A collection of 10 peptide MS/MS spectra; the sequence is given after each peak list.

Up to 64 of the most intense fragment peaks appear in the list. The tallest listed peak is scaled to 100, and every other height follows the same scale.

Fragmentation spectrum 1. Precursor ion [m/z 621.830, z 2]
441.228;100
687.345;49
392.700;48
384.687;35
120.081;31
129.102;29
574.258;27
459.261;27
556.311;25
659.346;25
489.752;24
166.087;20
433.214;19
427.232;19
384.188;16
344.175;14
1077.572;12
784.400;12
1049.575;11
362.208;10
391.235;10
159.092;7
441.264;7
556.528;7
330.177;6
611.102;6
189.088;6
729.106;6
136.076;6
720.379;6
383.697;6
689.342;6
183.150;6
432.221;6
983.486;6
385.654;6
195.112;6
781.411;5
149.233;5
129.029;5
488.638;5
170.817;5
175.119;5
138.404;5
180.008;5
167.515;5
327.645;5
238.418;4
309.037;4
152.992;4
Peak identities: 166.087 (y1 +F); 362.208 (y3 +PV); 459.261 (y4 +P); 556.311 (y5 +P); 574.258 (b5); 687.345 (b6 +I); 344.175 (b6²⁺); 784.400 (b7 +P); 392.700 (b7²⁺); 441.228 (b8²⁺ +P); 489.752 (b9²⁺ +P); 1077.572 (b10 +V); 383.697 (b7-H2O²⁺); 384.188 (b7-NH3²⁺); 432.221 (b8-H2O²⁺); 189.088 (a2); 659.346 (a6); 1049.575 (a10); 195.112 (int PP); 391.235 (int PPPV); 120.081 (immonium F)
Potential peptides:
1. DTNSRIPPPVF (confidence 98%)
Modified residues: none

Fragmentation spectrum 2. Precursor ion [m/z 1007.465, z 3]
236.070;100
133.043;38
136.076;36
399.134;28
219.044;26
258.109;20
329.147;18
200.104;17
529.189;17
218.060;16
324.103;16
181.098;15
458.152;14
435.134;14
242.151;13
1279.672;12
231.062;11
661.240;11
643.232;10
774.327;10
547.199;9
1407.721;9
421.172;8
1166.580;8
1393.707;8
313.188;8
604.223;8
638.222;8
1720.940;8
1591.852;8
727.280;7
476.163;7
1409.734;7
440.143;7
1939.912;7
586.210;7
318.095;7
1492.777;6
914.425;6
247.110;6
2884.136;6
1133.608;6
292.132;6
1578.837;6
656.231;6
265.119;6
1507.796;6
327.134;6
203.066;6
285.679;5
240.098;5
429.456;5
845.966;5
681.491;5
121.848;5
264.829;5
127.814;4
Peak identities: 236.070 (y2 +C[+57.0215]G); 399.134 (y3 +Y); 656.231 (y5 +QE); 727.280 (y6 +A); 231.062 (b2 +DD); 318.095 (b3 +S); 476.163 (b5 +GT); 547.199 (b6 +A); 604.223 (b7 +G); 661.240 (b8 +G); 774.327 (b9 +I); 1939.912 (b20); 218.060 (y2-H2O); 638.222 (y5-H2O); 458.152 (b5-H2O); 529.189 (b6-H2O); 586.210 (b7-H2O); 643.232 (b8-H2O); 203.066 (a2); 200.104 (int AQ); 240.098 (int QE-H2O); 242.151 (int LQ); 258.109 (int QE); 313.188 (int QLA); 324.103 (int YC[+57.0215]); 329.147 (int AQE); 421.172 (int QEY); 133.043 (immonium C(cam)); 136.076 (immonium Y)
Potential peptides:
1. DDSGTAGGISSTSASVNRYILQLAQEYC[+57.0215]G (confidence 90%)
Modified residues: carbamidomethylation on C28

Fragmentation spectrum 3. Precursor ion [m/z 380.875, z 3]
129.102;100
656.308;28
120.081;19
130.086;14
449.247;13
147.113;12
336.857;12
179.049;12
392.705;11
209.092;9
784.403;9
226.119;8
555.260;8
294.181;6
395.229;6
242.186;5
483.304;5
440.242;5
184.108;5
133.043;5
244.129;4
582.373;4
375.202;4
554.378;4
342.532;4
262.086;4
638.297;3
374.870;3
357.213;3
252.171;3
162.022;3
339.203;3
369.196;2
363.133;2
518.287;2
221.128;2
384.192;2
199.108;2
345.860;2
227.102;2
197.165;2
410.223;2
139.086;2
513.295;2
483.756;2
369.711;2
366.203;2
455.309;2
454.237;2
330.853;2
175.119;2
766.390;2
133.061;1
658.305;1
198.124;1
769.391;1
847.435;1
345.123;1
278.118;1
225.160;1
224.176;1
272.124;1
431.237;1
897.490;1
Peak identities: 147.113 (y1 +K); 294.181 (y2 +F); 395.229 (y3 +T); 555.260 (y4 +C[+57.0215]); 656.308 (y5 +T); 784.403 (y6 +K); 392.705 (y6²⁺); 897.490 (y7 +L); 449.247 (y7²⁺); 513.295 (y8²⁺ +K); 342.532 (y8³⁺); 244.129 (b2 +DK); 357.213 (b3 +L); 847.435 (b7); 129.102 (y1-H2O); 130.086 (y1-NH3); 638.297 (y5-H2O); 766.390 (y6-H2O); 384.192 (y6-NH3²⁺); 440.242 (y7-H2O²⁺); 226.119 (b2-H2O); 227.102 (b2-NH3); 339.203 (b3-H2O); 374.870 (prec-H2O³⁺); 375.202 (prec-NH3³⁺); 242.186 (int KL); 262.086 (int TC[+57.0215]); 345.123 (int TC[+57.0215]T-H2O); 363.133 (int TC[+57.0215]T); 120.081 (immonium F); 133.043 (immonium C(cam))
Potential peptides:
1. DKLKTC[+57.0215]TFK (confidence 99%)
Modified residues: carbamidomethylation on C6

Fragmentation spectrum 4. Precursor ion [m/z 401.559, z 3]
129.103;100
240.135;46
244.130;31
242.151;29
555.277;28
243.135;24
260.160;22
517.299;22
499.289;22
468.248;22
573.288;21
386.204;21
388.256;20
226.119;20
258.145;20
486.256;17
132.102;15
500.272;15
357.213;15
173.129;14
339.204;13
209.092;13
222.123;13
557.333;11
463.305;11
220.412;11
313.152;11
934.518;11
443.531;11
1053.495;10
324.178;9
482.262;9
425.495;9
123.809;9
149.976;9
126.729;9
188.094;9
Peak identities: 132.102 (y1 +L); 260.160 (y2 +Q); 388.256 (y3 +K); 517.299 (y4 +E); 244.130 (b2 +DK); 357.213 (b3 +I); 486.256 (b4 +E); 573.288 (b5 +S); 242.151 (y2-H2O); 243.135 (y2-NH3); 499.289 (y4-H2O); 500.272 (y4-NH3); 226.119 (b2-H2O); 339.204 (b3-H2O); 468.248 (b4-H2O); 555.277 (b5-H2O); 240.135 (int EK-H2O); 258.145 (int EK); 386.204 (int EKQ)
Potential peptides:
1. DKIESLEKQL (confidence 99%)
Modified residues: none

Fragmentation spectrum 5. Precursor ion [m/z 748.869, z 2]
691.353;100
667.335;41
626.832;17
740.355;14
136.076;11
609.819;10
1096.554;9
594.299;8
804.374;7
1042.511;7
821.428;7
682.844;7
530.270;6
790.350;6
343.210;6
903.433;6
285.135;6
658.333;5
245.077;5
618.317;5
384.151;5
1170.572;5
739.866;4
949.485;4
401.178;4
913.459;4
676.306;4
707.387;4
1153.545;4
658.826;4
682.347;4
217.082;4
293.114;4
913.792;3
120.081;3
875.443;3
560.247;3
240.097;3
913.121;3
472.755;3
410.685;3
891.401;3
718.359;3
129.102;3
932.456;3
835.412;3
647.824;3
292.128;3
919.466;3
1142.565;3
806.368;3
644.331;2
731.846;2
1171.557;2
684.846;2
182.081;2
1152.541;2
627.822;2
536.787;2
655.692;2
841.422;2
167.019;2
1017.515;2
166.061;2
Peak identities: 182.081 (y1 +Y); 594.299 (y4 +RQQ); 707.387 (y5 +L); 821.428 (y6 +N); 949.485 (y7 +Q); 1096.554 (y8 +F); 626.832 (y9²⁺ +R); 691.353 (y10²⁺ +E); 245.077 (b2 +DE); 401.178 (b3 +R); 676.306 (b5 +FQ); 790.350 (b6 +N); 903.433 (b7 +L); 530.270 (b8²⁺ +R); 658.333 (b10²⁺ +QQ); 292.128 (y2-H2O); 293.114 (y2-NH3); 932.456 (y7-NH3); 618.317 (y9-NH3²⁺); 682.347 (y10-H2O²⁺); 682.844 (y10-NH3²⁺); 384.151 (b3-NH3); 1042.511 (b8-NH3); 1170.572 (b9-NH3); 217.082 (a2); 875.443 (a7); 739.866 (prec-H2O²⁺); 740.355 (prec-NH3²⁺); 120.081 (immonium F); 136.076 (immonium Y)
Potential peptides:
1. DERFQNLRQQY (confidence 99%)
Modified residues: none

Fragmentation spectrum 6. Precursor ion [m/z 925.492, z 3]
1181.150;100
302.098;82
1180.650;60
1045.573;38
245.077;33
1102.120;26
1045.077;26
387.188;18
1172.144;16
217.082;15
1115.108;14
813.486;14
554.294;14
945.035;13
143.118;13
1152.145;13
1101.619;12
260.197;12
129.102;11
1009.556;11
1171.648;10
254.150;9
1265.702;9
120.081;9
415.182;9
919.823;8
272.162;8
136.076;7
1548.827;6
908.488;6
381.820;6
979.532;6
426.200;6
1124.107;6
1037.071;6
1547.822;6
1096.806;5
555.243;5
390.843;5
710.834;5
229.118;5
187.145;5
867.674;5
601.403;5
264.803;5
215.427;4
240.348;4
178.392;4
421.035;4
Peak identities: 260.197 (y2 +KI); 601.403 (y5 +VNK); 813.486 (y7 +PD); 945.035 (y16²⁺); 1009.556 (y17²⁺ +E); 1045.077 (y18²⁺ +A); 1101.619 (y19²⁺ +L); 1152.145 (y20²⁺ +T); 1180.650 (y21²⁺ +G); 1265.702 (y23²⁺ +GI); 245.077 (b2 +DE); 302.098 (b3 +G); 415.182 (b4 +I); 1171.648 (y21-H2O²⁺); 1172.144 (y21-NH3²⁺); 555.243 (b6-H2O); 217.082 (a2); 387.188 (a4); 919.823 (prec-NH3³⁺); 254.150 (int IGT-H2O); 272.162 (int IGT); 426.200 (int PDVN); 554.294 (int PDVNK); 1045.573 (y18²⁺ isotope); 1102.120 (y19²⁺ isotope); 1181.150 (y21²⁺ isotope)
Potential peptides:
1. DEGIGTLAENLLEALREHPDVNKKI (confidence 99%)
Modified residues: none

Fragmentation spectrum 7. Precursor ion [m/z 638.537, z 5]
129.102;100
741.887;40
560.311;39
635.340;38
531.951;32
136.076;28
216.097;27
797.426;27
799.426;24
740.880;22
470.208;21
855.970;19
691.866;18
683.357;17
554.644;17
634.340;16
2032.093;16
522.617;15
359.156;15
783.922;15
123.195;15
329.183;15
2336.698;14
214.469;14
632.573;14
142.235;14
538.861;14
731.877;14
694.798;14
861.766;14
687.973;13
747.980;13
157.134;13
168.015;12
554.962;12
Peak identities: 470.208 (y3 +C[+57.0215]KY); 634.340 (y10²⁺); 741.887 (y12²⁺ +TN); 359.156 (b3 +DKD); 683.357 (b11²⁺); 740.880 (b12²⁺ +D); 797.426 (b13²⁺ +I); 531.951 (b13³⁺); 731.877 (b12-H2O²⁺); 329.183 (int ITN); 136.076 (immonium Y)
Potential peptides:
1. DKDKLKTC[+57.0215]TFKDIITNLLNTKLDC[+57.0215]KY (confidence 90%)
Modified residues: carbamidomethylation on C8 and carbamidomethylation on C24

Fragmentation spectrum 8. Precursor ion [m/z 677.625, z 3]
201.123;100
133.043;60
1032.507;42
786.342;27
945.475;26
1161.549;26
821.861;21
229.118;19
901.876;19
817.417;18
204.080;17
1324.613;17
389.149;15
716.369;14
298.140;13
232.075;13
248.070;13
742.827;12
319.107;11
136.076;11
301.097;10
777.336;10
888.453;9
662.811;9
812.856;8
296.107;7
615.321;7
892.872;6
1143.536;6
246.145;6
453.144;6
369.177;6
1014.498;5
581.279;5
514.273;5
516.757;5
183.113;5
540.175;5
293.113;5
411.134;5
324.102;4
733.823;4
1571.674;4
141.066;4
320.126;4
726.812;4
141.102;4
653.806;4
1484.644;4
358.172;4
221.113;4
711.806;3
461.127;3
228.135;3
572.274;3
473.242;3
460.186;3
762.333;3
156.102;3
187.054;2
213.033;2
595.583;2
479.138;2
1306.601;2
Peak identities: 221.113 (y2 +TT); 358.172 (y3 +H); 514.273 (y4 +R); 615.321 (y5 +T); 716.369 (y6 +T); 817.417 (y7 +T); 888.453 (y8 +A); 945.475 (y9 +G); 473.242 (y9²⁺); 1032.507 (y10 +S); 516.757 (y10²⁺); 1161.549 (y11 +E); 581.279 (y11²⁺); 1324.613 (y12 +Y); 662.811 (y12²⁺); 1484.644 (y13 +C[+57.0215]); 742.827 (y13²⁺); 1571.674 (y14 +S); 786.342 (y14²⁺); 821.861 (y15²⁺ +A); 901.876 (y16²⁺ +C[+57.0215]); 229.118 (b2 +DL); 389.149 (b3 +C[+57.0215]); 460.186 (b4 +A); 1014.498 (y10-H2O); 1143.536 (y11-H2O); 572.274 (y11-H2O²⁺); 1306.601 (y12-H2O); 653.806 (y12-H2O²⁺); 733.823 (y13-H2O²⁺); 777.336 (y14-H2O²⁺); 812.856 (y15-H2O²⁺); 892.872 (y16-H2O²⁺); 201.123 (a2); 204.080 (int C[+57.0215]A-CO); 232.075 (int C[+57.0215]A); 248.070 (int SC[+57.0215]); 293.113 (int YE); 296.107 (int C[+57.0215]Y-CO); 301.097 (int C[+57.0215]AS-H2O); 319.107 (int C[+57.0215]AS); 324.102 (int C[+57.0215]Y); 411.134 (int SC[+57.0215]Y); 453.144 (int C[+57.0215]YE); 479.138 (int C[+57.0215]ASC[+57.0215]); 540.175 (int SC[+57.0215]YE); 133.043 (immonium C(cam)); 136.076 (immonium Y)
Potential peptides:
1. DLC[+57.0215]ASC[+57.0215]YESGATTTRHTT (confidence 99%)
Modified residues: carbamidomethylation on C3 and carbamidomethylation on C6

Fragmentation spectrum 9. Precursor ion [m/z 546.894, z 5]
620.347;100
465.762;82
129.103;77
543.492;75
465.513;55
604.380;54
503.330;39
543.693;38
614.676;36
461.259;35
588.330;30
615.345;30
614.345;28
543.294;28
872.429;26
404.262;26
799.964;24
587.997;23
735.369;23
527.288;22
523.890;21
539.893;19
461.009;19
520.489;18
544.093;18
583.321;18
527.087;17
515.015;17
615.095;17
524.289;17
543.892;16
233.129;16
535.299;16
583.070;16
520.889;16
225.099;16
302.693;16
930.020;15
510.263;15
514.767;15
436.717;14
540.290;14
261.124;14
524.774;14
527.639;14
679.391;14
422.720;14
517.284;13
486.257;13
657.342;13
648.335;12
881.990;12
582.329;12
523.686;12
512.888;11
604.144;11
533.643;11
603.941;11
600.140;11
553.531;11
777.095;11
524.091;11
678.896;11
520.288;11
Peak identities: 404.262 (y3 +KRT); 503.330 (y4 +V); 604.380 (y5 +T); 302.693 (y5²⁺); 678.896 (y12²⁺); 799.964 (y14²⁺ +NK); 533.643 (y14³⁺); 587.997 (y15³⁺ +Y); 930.020 (y16²⁺ +P); 620.347 (y16³⁺); 777.095 (y20³⁺); 523.890 (y23⁵⁺ +GTK); 648.335 (b6); 735.369 (b7 +S); 872.429 (b8 +H); 436.717 (b8²⁺); 543.294 (prec-H2O⁵⁺); 543.492 (prec-NH3⁵⁺); 524.091 (y23⁵⁺ isotope); 524.289 (y23⁵⁺ 2nd isotope); 543.693 (prec-NH3⁵⁺ isotope); 543.892 (prec-NH3⁵⁺ 2nd isotope); 544.093 (prec-NH3⁵⁺ 3rd isotope); 588.330 (y15³⁺ isotope)
Potential peptides:
1. DGTKFVSHPYNKSIRTHSATVKRT (confidence 90%)
Modified residues: none

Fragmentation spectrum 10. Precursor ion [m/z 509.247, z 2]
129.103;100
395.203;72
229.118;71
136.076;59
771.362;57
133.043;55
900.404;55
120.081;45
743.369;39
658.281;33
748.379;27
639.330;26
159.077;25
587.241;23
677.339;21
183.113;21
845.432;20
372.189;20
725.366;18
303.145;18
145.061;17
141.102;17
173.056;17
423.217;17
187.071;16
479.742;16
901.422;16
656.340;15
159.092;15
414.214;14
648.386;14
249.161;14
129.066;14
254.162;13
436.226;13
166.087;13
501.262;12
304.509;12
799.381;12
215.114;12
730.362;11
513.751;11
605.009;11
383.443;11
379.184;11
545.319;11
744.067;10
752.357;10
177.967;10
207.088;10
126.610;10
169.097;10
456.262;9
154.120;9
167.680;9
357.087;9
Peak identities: 845.432 (y7); 423.217 (y7²⁺); 173.056 (b2 +DG); 587.241 (b5 +EER); 658.281 (b6 +A); 771.362 (b7 +I); 900.404 (b8 +E); 229.118 (y2-H2O); 414.214 (y7-H2O²⁺); 145.061 (a2); 743.369 (a7)
Potential peptides:
1. DGEERAIEV (confidence 98%)
Modified residues: none

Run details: Digestion of the proteins employed Asp-N. Note that the data were acquired on Orbitrap Exploris 480 with HCD fragmentation.